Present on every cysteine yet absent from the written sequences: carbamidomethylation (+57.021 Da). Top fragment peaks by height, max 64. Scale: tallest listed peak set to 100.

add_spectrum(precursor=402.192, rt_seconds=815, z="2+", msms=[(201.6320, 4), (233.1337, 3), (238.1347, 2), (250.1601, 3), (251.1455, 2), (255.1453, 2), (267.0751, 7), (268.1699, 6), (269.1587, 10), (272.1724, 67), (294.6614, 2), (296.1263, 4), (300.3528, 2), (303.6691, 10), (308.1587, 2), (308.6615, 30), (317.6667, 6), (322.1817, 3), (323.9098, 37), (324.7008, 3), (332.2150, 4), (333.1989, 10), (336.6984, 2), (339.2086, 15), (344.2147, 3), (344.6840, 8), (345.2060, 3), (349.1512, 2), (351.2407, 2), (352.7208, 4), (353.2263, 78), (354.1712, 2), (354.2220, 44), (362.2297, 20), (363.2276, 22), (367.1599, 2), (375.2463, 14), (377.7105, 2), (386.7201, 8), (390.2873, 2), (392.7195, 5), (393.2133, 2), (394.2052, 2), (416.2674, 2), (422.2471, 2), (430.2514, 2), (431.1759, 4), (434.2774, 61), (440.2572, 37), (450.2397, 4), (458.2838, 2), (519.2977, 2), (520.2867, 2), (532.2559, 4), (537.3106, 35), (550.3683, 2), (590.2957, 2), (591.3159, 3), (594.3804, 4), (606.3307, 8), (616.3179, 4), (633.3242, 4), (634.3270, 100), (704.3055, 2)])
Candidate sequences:
  VS[Phospho]PTASR[Label:13C(6)], probability 0.99
Monoisotopic mass: 802.3682 Da; Share of listed intensity explained: 19%
Fragment assignments:
y4	440.26
y5	537.31
y3	339.21
y5^2+	269.16
y6-98^2+	303.67
y6-98	606.33
b2	267.08
y2	268.17
y2-18	250.16
y3-17	322.18
y2-17	251.15
y4-18	422.25
y5-18	519.30
y5-17	520.29
y6	704.31

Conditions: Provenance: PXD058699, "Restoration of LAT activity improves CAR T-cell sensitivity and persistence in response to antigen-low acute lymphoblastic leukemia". The sample originates from Homo sapiens. Conditions of this sample: strain: Jurkat (CD22BBz CAR clone) co-incubated with NALM6; material: cells; time: 15 min co-incubation; extract: phosphopeptides (TiO2 and Fe-NTA enrichment); fraction: high pH fraction 11. For digestion, trypsin was used. Spectra were acquired by HCD fragmentation; the instrument was Q Exactive HF-X.